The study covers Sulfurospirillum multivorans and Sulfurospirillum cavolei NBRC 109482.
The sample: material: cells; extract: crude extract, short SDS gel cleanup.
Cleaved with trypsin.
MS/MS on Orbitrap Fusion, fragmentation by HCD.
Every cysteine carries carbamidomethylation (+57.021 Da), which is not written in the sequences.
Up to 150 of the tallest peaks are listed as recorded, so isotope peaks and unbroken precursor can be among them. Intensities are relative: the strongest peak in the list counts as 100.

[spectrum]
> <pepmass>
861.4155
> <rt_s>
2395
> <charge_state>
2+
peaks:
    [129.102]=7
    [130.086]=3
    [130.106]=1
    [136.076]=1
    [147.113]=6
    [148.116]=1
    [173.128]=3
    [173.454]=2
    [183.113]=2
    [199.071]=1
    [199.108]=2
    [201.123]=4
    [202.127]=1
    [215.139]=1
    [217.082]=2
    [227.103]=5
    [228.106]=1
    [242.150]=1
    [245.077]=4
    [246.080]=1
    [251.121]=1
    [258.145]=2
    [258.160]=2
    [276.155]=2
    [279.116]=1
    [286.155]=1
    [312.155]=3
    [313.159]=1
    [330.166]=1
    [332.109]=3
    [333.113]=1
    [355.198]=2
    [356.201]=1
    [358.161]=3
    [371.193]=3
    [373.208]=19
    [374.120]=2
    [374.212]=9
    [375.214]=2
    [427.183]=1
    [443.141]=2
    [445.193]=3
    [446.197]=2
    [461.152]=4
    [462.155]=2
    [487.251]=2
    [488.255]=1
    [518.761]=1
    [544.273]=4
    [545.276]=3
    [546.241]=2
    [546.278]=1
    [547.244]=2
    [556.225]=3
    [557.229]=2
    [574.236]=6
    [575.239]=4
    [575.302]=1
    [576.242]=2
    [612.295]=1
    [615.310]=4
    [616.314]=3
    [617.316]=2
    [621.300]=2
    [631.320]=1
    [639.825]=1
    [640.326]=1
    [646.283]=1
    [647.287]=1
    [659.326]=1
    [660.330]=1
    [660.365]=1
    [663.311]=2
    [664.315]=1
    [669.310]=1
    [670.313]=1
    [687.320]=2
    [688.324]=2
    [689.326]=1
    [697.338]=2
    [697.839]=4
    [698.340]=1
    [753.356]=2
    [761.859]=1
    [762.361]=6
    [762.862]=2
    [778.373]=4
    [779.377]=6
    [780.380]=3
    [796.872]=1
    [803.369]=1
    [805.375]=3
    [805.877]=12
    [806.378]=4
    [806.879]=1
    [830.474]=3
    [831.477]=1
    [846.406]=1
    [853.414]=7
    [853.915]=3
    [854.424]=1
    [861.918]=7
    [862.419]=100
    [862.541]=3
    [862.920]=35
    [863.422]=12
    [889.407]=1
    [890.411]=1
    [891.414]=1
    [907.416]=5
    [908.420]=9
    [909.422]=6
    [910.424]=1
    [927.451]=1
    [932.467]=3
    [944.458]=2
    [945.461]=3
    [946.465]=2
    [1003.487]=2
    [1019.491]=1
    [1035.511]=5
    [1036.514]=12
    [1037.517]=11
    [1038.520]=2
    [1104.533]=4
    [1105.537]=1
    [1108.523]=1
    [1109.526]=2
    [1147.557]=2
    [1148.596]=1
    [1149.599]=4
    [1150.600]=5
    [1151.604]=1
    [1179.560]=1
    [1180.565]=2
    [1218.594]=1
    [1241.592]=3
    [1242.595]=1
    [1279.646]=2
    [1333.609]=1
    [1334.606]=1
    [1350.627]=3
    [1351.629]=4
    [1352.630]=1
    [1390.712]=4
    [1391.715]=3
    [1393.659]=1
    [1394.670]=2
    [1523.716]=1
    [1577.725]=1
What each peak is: 147.113: y1, 276.155: y2, 373.208: y3, 487.251: y4, 544.273: y5, 615.310: y6, 778.373: y7, 907.416: y8, 1035.511: y9, 1148.596: y10, 201.123: b2, 330.166: b3, 445.193: b4, 574.236: b5, 687.320: b6, 944.458: b8, 129.102: y1-H2O, 130.086: y1-NH3, 258.145: y2-H2O, 355.198: y3-H2O, 889.407: y8-H2O, 688.324: y12-NH3^2+, 183.113: b2-H2O, 312.155: b3-H2O, 427.183: b4-H2O, 556.225: b5-H2O, 669.310: b6-H2O, 173.128: a2, 546.241: a5, 659.326: a6, 332.109: internal SED, 358.161: internal DEI, 374.120: internal EDE, 461.152: internal SEDE, 136.076: imm. Y, 130.106: y1-H2O iso1, 148.116: y1 iso1, 202.127: b2 iso1, 313.159: b3-H2O iso1, 333.113: internal SED iso1, 356.201: y3-H2O iso1, 374.212: y3 iso1, 375.214: y3 iso2, 446.197: b4 iso1, 462.155: internal SEDE iso1, 547.244: a5 iso1, 557.229: b5-H2O iso1, 575.239: b5 iso1, 576.242: b5 iso2
Possible sequences:
#1 LSEDEIKEYAGNPEK - secure, 99%
Mods: none
Formula: C74H116N18O29
Calculated monoisotopic mass: 1720.8156 Da
Precursor error: +0.5 ppm
Source protein: Trigger factor (tig, A0AA86APX4)
Protein positions: 331-345
Taxon: Sulfurospirillum multivorans
Observed mass: 1720.816 Da